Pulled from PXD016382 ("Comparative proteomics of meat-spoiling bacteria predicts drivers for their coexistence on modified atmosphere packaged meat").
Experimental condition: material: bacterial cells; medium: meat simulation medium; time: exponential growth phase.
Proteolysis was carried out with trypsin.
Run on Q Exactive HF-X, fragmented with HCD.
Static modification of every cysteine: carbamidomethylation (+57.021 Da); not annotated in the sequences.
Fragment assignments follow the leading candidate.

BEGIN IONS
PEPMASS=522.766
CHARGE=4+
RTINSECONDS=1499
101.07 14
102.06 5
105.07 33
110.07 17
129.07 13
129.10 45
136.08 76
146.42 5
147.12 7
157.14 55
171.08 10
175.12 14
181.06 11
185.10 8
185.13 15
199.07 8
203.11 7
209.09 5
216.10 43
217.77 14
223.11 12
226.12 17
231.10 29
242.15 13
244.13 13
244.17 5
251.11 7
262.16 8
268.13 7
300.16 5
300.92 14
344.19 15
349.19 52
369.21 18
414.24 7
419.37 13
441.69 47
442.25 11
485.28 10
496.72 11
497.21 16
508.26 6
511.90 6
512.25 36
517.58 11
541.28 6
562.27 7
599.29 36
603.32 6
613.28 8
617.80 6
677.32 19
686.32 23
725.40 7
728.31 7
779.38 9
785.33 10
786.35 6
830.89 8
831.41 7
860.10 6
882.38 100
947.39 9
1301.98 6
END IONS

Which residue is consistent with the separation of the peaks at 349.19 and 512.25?
The distance between the peaks is 163.06, which fits the residue mass of tyrosine (Y), 163.06.

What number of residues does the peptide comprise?
Residues: 19.

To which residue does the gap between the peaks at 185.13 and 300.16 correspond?
The step is 115.03; aspartate (D) has residue mass 115.03 and matches it.

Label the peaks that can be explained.
175.12 y1
262.16 y2
349.19 y3
512.25 y4
599.29 y5
686.32 y6
185.13 b2
300.16 b3
541.28 b10-H2O 2+
157.14 a2
102.06 imm E
136.08 imm Y

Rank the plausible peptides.
AIDKPESEKTTTTSSYSSR (99%)

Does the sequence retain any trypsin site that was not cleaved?
The missed-cleavage count is 1, with no cut after K9.

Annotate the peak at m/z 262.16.
m/z 262.16 is due to y2, that is, the last 2 residues (SR), charge 1+.